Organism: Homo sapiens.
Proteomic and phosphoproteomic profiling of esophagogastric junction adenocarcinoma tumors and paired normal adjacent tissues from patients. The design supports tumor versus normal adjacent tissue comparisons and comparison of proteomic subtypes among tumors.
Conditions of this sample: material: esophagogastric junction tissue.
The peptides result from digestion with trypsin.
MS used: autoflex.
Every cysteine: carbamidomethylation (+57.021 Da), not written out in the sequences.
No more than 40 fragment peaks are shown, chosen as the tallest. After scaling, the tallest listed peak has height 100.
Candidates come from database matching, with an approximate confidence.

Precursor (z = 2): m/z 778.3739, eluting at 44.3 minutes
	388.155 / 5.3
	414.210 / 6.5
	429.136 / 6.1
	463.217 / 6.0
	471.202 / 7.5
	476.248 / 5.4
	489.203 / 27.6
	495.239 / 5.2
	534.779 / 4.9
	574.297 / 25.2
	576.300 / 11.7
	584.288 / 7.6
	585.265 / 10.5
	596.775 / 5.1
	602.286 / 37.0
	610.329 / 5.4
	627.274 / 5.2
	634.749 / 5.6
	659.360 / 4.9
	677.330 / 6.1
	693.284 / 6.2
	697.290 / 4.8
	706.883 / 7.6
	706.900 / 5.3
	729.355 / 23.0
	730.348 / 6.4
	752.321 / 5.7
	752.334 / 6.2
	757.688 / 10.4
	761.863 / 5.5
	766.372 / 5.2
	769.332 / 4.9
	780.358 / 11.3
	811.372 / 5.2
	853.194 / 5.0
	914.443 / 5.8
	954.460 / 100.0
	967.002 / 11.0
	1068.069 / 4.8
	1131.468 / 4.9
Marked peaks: {"y7": 729.355, "y9 +PQ": 954.460, "b4": 489.203, "b5 +I": 602.286, "b4-H2O": 471.202, "b5-H2O": 584.288, "b5-NH3": 585.265, "a5": 574.297}
Rank 1: TSWNIPQPGEGDVR - tentative, 60%
Precursor neutral mass: 1554.733 Da